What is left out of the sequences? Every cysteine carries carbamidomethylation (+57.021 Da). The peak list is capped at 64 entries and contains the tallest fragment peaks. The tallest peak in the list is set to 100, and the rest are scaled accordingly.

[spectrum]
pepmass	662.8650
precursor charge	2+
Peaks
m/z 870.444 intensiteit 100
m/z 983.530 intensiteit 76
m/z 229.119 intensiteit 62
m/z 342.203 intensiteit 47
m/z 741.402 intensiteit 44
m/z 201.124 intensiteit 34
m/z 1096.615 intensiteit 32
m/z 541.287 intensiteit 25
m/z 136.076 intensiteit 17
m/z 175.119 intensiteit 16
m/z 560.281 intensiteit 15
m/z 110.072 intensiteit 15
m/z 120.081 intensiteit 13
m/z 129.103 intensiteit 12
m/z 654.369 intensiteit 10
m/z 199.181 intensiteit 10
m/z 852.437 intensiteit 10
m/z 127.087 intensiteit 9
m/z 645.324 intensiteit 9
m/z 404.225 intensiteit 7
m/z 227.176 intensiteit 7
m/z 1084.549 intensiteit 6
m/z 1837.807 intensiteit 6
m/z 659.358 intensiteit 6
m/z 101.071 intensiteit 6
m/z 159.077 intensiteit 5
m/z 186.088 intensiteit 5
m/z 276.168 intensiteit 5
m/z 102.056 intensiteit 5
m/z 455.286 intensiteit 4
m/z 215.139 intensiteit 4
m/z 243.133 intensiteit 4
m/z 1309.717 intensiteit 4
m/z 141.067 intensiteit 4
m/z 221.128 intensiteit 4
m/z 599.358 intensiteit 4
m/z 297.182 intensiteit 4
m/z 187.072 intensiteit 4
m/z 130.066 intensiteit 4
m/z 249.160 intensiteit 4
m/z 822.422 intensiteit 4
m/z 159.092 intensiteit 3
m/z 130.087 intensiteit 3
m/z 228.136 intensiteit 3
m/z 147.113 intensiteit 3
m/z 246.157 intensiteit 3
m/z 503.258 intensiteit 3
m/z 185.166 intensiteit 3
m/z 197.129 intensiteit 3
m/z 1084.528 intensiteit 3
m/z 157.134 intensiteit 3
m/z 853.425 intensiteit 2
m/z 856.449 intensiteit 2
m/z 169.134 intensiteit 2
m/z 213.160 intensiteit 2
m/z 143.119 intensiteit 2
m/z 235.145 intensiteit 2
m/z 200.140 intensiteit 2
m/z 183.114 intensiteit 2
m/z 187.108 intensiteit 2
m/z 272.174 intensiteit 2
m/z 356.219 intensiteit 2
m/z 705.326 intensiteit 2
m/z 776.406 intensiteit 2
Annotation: y1 at 175.119 | y2 at 276.168 | y3 at 404.225 | y4 at 541.287 | y5 at 654.369 | y6 at 741.402 | y7 at 870.444 | y8 at 983.530 | y9 at 1096.615 | b2 at 229.119 | b3 at 342.203 | b4 at 455.286 | y7-18 at 852.437 | y7-17 at 853.425 | a2 at 201.124 | internal LL-28 at 199.181 | internal IE-28 at 215.139 | internal LL at 227.176 | internal IE at 243.133 | internal LIE at 356.219 | imm. Q at 101.071 | imm. E at 102.056 | imm. H at 110.072
Assignment: DLLIESLHQTR
ID confidence: confident, 99%
Not ruled out: nothing close
Formula: C57H97N17O19; Calculated mass: 1323.7147 Da; Precursor error: +0.6 ppm; Backbone bonds with an ion: 9 of 10; Protein: SEC-C domain-containing protein (HWQ14_16325, A0A7H8UI14); Position in protein: 553-563; Species: Enterobacter cloacae; Precursor neutral mass: 1323.715 Da; Order not shown by the fragments: D1-L2

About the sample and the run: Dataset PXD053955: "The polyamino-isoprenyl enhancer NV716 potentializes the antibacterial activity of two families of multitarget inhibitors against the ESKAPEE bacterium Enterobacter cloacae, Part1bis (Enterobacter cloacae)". In terms of species, the sample is from Enterobacter cloacae. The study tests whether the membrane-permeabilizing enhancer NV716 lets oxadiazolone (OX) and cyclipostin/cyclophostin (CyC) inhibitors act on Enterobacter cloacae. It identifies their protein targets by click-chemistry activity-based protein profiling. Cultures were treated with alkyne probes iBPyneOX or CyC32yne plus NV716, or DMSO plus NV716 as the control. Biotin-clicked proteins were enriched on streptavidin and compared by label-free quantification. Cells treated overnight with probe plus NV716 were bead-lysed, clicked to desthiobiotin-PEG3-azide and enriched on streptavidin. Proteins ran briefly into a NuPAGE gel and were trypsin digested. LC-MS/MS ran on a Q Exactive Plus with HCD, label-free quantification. Experimental condition: strain: ATCC 23355; material: cell lysate; extract: streptavidin enrichment of click-labelled proteins. Proteins were proteolysed with trypsin. MS/MS acquired on Q Exactive Plus. Processing: isotope clusters collapsed and converted to charge 1; other peaks left as measured.